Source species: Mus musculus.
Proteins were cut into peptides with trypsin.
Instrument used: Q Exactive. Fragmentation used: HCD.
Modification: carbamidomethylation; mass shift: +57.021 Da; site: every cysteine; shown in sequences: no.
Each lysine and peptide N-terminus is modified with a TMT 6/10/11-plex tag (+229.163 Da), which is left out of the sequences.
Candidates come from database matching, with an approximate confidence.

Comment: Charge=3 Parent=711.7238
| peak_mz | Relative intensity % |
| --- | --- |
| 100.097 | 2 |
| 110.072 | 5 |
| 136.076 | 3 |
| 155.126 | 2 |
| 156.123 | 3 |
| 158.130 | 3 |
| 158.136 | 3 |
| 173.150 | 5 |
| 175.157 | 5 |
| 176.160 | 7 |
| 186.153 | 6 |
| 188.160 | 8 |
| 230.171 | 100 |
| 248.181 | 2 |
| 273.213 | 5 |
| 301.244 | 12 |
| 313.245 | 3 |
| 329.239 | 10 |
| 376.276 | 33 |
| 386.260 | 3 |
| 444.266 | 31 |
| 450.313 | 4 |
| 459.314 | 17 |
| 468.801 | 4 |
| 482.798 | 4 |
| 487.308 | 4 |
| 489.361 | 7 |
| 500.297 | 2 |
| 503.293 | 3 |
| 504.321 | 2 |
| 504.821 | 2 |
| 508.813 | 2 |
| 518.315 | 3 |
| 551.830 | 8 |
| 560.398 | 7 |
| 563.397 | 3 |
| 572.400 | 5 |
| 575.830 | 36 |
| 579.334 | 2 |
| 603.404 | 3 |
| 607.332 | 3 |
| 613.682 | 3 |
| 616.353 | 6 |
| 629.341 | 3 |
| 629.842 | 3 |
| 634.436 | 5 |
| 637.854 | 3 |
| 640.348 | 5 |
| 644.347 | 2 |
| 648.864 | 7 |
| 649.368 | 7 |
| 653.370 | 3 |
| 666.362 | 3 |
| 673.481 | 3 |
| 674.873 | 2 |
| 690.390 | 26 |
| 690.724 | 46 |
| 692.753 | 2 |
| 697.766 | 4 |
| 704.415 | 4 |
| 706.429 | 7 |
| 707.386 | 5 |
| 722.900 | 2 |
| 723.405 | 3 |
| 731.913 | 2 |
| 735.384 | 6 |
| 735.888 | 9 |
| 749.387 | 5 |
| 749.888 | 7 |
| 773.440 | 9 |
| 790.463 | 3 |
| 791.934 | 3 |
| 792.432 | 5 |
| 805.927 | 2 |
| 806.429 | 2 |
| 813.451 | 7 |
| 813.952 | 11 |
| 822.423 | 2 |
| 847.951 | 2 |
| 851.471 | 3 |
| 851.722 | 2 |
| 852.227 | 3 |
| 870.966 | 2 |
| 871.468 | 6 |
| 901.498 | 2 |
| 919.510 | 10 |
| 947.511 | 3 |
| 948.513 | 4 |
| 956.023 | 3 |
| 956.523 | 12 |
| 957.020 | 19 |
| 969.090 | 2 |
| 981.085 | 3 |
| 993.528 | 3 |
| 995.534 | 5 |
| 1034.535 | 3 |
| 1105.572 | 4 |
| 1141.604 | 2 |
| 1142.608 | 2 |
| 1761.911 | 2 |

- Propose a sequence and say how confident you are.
  VDYKADEW(+31.99)LM(+15.99)K
Conf.: highly likely

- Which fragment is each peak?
  376.276: y1
329.239: b1
444.266: b2
607.332: b3
482.798: b4 2+
518.315: b5 2+
575.830: b6 2+
640.348: b7 2+
749.387: b8 2+
805.927: b9 2+
459.314: y2-CH4SO
572.400: y3-CH4SO
790.463: y4-CH4SO
919.510: y5-CH4SO
1034.535: y6-CH4SO
1105.572: y7-CH4SO
301.244: a1
579.334: a3
690.390: precursor-CH4SO 3+
136.076: immonium Y
230.171: cleaved tag
690.724: precursor-CH4SO 3+ iso1
749.888: b8 2+ iso1
806.429: b9 2+ iso1

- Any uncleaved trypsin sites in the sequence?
  1; cleavage was missed after K4.

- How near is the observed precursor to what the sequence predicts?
  Against the calculated m/z of 711.7217, the error is +3.0 ppm.

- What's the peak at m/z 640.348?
  m/z 640.348 is identified as b7 2+, representing the first 7 residues (VDYKADE), charge 2+.

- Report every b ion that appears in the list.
  b1, b2, b3, b4, b5, b6, b7, b8 and b9.